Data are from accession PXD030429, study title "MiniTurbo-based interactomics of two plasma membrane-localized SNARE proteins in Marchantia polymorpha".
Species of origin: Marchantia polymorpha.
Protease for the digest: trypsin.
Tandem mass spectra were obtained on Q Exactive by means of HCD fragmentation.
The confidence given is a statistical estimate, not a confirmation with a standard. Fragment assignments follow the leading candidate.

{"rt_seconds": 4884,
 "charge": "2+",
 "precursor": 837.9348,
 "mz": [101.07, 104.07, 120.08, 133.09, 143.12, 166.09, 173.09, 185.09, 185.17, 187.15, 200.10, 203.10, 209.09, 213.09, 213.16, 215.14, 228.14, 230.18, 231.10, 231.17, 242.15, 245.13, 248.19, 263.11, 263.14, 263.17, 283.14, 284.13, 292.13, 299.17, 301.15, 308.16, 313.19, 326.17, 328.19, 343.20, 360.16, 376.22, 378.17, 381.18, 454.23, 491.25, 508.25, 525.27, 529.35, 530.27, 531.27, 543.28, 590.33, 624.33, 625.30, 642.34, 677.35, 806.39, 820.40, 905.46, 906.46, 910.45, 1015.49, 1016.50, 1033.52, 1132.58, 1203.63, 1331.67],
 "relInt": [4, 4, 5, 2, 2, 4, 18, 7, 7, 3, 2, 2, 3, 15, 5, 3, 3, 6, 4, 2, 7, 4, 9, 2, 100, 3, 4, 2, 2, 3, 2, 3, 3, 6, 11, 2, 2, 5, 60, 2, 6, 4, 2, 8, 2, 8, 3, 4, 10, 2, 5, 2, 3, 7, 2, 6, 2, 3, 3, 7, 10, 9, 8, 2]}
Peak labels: {"101.07": "Q immonium", "203.10": "a2", "213.09": "b2-H2O", "231.10": "b2", "299.17": "internal-QAV", "313.19": "internal-IQA", "326.17": "b3-H2O", "343.20": "internal-TIQ", "376.22": "y4", "454.23": "b4-H2O", "491.25": "y5", "508.25": "y10-H2O++", "525.27": "b5-H2O", "543.28": "b5", "590.33": "y6", "624.33": "b6-H2O", "642.34": "b6", "677.35": "y7", "806.39": "y8", "905.46": "y9", "1015.49": "y10-H2O", "1016.50": "y10-NH3", "1033.52": "y10", "1132.58": "y11", "1203.63": "y12", "1331.67": "y13"}
Best match: ETIQAVQVESVDTGAK
P(correct): 99%
Chemical formula: C70H119N19O28
Monoisotopic mass: 1673.8472 Da
Share of listed intensity explained: 30%
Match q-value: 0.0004
Taxon: Marchantia polymorpha
Neutral mass: 1673.855 Da